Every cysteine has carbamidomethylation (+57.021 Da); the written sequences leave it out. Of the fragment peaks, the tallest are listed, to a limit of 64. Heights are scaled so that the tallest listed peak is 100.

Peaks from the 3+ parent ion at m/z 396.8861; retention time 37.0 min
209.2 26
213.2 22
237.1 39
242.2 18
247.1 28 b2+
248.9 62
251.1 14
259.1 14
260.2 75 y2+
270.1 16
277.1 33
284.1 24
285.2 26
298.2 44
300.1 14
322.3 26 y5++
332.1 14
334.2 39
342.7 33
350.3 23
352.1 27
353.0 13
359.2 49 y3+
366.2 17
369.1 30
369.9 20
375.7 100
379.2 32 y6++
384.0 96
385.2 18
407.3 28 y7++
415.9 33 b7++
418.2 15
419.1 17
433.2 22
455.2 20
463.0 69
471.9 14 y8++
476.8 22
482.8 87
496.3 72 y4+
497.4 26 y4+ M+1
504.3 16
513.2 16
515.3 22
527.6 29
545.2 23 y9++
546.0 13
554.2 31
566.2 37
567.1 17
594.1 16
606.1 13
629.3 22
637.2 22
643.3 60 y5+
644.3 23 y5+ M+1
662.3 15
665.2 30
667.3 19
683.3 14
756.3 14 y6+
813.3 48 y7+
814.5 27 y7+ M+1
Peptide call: VM(ox)EGLFHVIK 99%
Molecular formula: C55H89N13O14S; Theoretical neutral mass: 1187.6373 Da; Matched intensity: 30%; Bonds covered: 8 of 9; Species: Bacillus subtilis

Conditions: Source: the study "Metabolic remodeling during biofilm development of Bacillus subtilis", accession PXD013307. The specimen is from Bacillus subtilis subsp. subtilis NCIB 3610 = ATCC 6051 = DSM 10. Conditions of this sample: strain: NCIB 3610; material: pellicle biofilm cells; time: 32 h. Proteolysis was carried out with trypsin. Which fragmentation method? HCD. Fragment m/z values are accurate only to about 0.5.